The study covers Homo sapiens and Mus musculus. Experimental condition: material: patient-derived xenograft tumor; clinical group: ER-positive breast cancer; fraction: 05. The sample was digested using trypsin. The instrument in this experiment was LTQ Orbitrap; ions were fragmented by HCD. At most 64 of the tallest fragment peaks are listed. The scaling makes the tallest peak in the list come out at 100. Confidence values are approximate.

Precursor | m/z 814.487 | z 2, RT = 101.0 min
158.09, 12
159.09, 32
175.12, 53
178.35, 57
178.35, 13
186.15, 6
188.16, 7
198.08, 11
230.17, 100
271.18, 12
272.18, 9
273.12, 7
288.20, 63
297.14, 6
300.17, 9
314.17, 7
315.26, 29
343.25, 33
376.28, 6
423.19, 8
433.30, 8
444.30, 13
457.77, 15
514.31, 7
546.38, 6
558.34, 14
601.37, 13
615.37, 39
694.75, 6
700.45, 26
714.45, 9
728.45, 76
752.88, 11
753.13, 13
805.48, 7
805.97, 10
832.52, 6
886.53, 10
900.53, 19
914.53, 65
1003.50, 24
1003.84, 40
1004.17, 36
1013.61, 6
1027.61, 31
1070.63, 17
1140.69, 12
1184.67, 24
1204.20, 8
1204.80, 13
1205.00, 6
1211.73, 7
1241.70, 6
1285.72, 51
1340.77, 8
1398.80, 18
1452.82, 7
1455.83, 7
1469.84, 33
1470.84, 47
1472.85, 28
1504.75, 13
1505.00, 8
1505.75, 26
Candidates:
- [+229.1629]-LTNGIWILAELR	firm
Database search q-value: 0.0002
Observed mass: 1626.959 Da
Order taken from the database: none
Annotation:
158.09, 12 y1-NH3+
159.09, 32 W immonium
175.12, 53 y1+
178.35, 57 unknown
178.35, 13 unknown
186.15, 6 unknown
188.16, 7 unknown
198.08, 11 unknown
230.17, 100 whole tag
271.18, 12 y2-NH3+
272.18, 9 int(IW-CO)
273.12, 7 int(TNG)
288.20, 63 y2+
297.14, 6 unknown
300.17, 9 int(IW)
314.17, 7 int(LAE)
315.26, 29 a1+
343.25, 33 b1+
376.28, 6 unknown
423.19, 8 unknown
433.30, 8 unknown
444.30, 13 b2+
457.77, 15 unknown
514.31, 7 unknown
546.38, 6 unknown
558.34, 14 b3+
601.37, 13 y5+
615.37, 39 b4+
694.75, 6 unknown
700.45, 26 a5+
714.45, 9 y6+
728.45, 76 b5+
752.88, 11 unknown
753.13, 13 unknown
805.48, 7 p-H2O++
805.97, 10 p-NH3++
832.52, 6 unknown
886.53, 10 a6+
900.53, 19 y7+
914.53, 65 b6+
1003.50, 24 unknown
1003.84, 40 unknown
1004.17, 36 unknown
1013.61, 6 y8+
1027.61, 31 b7+
1070.63, 17 y9+
1140.69, 12 b8+
1184.67, 24 y10+
1204.20, 8 unknown
1204.80, 13 unknown
1205.00, 6 unknown
1211.73, 7 b9+
1241.70, 6 unknown
1285.72, 51 y11+
1340.77, 8 b10+
1398.80, 18 unknown
1452.82, 7 unknown
1455.83, 7 unknown
1469.84, 33 unknown
1470.84, 47 unknown
1472.85, 28 unknown
1504.75, 13 unknown
1505.00, 8 unknown
1505.75, 26 unknown